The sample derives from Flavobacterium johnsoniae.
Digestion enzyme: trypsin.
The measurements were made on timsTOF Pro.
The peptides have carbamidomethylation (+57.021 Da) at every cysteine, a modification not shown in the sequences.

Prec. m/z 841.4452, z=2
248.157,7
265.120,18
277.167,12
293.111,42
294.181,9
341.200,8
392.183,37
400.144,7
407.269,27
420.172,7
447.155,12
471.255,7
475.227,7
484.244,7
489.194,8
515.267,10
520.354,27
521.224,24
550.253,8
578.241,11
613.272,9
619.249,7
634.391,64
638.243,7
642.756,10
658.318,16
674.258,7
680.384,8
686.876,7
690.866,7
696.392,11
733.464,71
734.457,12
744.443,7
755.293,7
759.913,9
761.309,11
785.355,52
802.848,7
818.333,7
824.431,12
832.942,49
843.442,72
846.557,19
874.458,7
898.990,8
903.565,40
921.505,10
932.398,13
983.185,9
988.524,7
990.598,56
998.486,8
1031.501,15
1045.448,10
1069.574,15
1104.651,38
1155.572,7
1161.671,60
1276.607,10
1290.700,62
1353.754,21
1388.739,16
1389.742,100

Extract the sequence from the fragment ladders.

Charge 2+ and m/z 841.4452 put the neutral mass of the precursor at 1680.876 Da.

y-ion series, C-terminus onward, starting at 19.018 (water plus a proton):
y2 294.181: +275.163 = possibly F + K (order not shown)
y3 407.269: +113.088 = L/I
y4 520.354: +113.085 = L/I
y5 634.391: +114.037 = N
y6 733.464: +99.073 = V
y7 846.557: +113.093 = L/I
y8 903.565: +57.008 = G
y9 990.598: +87.033 = S
y10 1104.651: +114.053 = N
y11 1161.671: +57.020 = G
y12 1290.700: +129.029 = E
Delta (MH+ - last y): 391.18 = a gap of unknown composition

b ions, from the N-terminus, starting at a proton (1.007):
b2 293.111: +292.104 = possibly E + Y (order not shown)
b3 392.183: +99.072 = V
b4 521.224: +129.041 = E
b5 578.241: +57.017 = G

Reading, N- to C-terminus: <gap 292.104>VEGNSGLVNLL<gap 275.163> (unresolved stretches are given as masses). L is written for L/I.

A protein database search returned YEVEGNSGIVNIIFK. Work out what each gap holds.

- YE: calculated 292.106, observed 292.104
- FK: calculated 275.163, observed 275.163
Whole peptide: calculated 1680.872 Da, measured 1680.876.

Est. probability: 99%
Peak labels: 733.464 y6 | 634.391 y5 | 1290.700 y12 | 1161.671 y11 | 990.598 y9 | 832.942 prec-NH3++ | 293.111 b2 | 903.565 y8 | 1104.651 y10 | 392.183 b3 | 407.269 y3 | 520.354 y4 | 521.224 b4 | 846.557 y7 | 265.120 a2 | 932.398 b9-NH3 | 761.309 b7-H2O | 578.241 b5 | 294.181 y2 | 759.913 y14++ | 550.253 a5 | 686.876 y13-NH3++ | 818.333 b8-H2O